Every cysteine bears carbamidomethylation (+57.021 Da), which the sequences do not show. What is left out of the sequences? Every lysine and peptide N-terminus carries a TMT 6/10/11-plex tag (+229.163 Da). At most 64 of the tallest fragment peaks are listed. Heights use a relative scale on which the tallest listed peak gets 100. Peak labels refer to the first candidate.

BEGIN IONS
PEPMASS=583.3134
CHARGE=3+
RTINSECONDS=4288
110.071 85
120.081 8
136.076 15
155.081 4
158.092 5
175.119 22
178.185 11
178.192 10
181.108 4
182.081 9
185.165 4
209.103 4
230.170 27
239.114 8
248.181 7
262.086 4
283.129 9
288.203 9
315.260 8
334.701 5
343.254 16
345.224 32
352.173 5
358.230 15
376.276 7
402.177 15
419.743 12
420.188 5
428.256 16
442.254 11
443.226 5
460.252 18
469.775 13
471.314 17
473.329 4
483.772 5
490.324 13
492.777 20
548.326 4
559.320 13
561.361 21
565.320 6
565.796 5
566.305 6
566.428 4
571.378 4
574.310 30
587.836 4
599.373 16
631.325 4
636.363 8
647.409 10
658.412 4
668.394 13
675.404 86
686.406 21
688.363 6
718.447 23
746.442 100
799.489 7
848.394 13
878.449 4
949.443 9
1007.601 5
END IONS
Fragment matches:
158.09 y_1-NH3
175.12 y_1
230.17 tag ion
288.20 y_2
345.22 y_3
358.23 b_1
443.23 y_4-NH3
460.25 y_4
471.31 b_2
559.32 y_5
571.38 a_3
599.37 b_3
658.41 a_4
668.39 b_4-H2O
686.41 b_4
688.36 y_6
799.49 b_5
848.39 y_7
949.44 y_8
Leading candidate: QIQSLTCEVDGLR
Match confidence: 0.99
Molecular formula: C70[13C]4H127N20[15N]O25S
Mass error: +2.7 ppm
From protein: Peripherin (PRPH, P41219)
Protein's organism: Homo sapiens
Order taken from the database: none

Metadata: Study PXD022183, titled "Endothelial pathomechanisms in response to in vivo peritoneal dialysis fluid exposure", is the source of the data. The sample under study is from Homo sapiens. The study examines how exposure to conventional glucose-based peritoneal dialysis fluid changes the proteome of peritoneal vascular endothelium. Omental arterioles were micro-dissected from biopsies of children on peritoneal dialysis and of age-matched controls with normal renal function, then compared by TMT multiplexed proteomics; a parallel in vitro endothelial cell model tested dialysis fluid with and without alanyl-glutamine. The peptides result from digestion with trypsin. Fragment spectra were generated by HCD and measured on Q Exactive.